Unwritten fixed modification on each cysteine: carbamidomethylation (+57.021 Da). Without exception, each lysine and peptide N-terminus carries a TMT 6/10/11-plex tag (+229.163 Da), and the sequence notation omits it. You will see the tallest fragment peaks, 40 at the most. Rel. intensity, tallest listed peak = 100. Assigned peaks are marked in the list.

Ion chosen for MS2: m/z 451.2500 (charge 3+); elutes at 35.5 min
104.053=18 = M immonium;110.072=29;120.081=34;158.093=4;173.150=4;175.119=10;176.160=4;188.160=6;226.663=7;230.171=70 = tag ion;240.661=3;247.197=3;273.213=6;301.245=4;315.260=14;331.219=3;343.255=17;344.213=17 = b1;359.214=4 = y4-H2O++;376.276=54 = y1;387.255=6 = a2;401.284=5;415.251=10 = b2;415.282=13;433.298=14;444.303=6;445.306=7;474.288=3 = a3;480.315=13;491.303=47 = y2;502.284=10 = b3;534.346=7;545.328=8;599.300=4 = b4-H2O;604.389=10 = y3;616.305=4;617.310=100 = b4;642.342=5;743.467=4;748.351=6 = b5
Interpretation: NASDMIDK (high, 99%)
Modified residues: only the fixed ones; Formula: C51[13C]8H100N12[15N]2O19S; Calculated mass: 1350.7219 Da; Matched intensity: 60%; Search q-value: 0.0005; From protein: ATP synthase F(1) complex subunit gamma, mitochondrial (Atp5f1c, Q91VR2); Residues: 263-270; Observed mass: 1350.728 Da

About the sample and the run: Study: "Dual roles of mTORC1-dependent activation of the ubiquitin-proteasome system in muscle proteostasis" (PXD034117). organism=Mus musculus. Sample conditions: material: skeletal muscle. Protease for the digest: trypsin. The peptides were measured on Q Exactive HF.